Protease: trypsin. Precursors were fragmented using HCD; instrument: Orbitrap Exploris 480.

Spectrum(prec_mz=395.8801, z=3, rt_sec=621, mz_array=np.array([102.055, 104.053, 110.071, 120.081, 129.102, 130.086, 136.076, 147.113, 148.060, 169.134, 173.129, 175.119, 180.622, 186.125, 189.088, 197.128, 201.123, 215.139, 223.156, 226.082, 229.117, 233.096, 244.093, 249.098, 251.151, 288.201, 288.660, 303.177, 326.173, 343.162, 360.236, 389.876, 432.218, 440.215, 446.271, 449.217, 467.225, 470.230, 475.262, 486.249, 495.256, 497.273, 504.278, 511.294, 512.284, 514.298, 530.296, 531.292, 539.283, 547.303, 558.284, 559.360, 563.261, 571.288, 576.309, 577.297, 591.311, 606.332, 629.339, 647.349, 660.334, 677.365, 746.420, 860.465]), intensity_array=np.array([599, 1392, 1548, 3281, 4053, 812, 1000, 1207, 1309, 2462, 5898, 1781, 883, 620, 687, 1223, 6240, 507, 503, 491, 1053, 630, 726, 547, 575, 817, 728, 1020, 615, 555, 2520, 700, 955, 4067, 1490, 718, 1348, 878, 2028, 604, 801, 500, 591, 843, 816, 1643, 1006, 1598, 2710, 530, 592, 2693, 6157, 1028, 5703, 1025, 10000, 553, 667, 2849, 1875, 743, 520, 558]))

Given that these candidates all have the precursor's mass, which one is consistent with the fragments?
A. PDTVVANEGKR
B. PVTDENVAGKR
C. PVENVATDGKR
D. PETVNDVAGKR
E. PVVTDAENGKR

C, namely PVENVATDGKR.

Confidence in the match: high, 99%
Matched peaks:
mz,ion
102.055,imm E
169.134,a2
175.119,y1
180.622,y3^2+
197.128,b2
288.660,y5^2+
326.173,b3
343.162,int. VEN
360.236,y3
389.876,p-H2O^3+
440.215,b4
475.262,y4
486.249,y9-H2O^2+
495.256,y9^2+
539.283,b5
576.309,y5
629.339,y6-H2O
647.349,y6
746.420,y7
860.465,y8